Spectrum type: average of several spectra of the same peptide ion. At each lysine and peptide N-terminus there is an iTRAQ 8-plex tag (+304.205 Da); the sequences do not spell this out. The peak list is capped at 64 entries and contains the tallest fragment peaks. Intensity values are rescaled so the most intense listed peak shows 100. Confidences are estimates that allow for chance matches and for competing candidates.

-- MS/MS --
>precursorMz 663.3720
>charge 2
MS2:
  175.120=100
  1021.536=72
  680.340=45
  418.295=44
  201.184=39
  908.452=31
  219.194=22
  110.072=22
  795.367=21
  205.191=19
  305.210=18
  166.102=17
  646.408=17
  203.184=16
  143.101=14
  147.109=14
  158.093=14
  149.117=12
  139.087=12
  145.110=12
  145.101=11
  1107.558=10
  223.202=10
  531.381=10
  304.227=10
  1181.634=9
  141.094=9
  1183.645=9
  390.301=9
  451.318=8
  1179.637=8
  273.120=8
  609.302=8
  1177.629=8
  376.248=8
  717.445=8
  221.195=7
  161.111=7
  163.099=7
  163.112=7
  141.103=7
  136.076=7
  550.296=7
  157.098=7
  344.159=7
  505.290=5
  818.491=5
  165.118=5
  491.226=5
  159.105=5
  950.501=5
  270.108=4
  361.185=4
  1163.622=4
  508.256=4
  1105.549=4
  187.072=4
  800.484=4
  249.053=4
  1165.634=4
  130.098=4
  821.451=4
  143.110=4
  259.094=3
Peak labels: y1-17 (158.093); y1 (175.120); int(DA) (187.072); y2-17 (273.120); intact tag (305.210); y3-17 (344.159); y3 (361.185); a1 (390.301); b1 (418.295); y4-17 (491.226); y4 (508.256); b2 (531.381); y5 (609.302); b3 (646.408); y6 (680.340); b4 (717.445); y7 (795.367); b5-18 (800.484); b5 (818.491); y8 (908.452)
Proposed sequence: LIDATFADR (near certain)
Matched intensity: 43%
Species: Escherichia coli
Order taken from the database: A7-D8

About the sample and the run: Sample organism: Escherichia coli. Tandem mass spectra were obtained by HCD.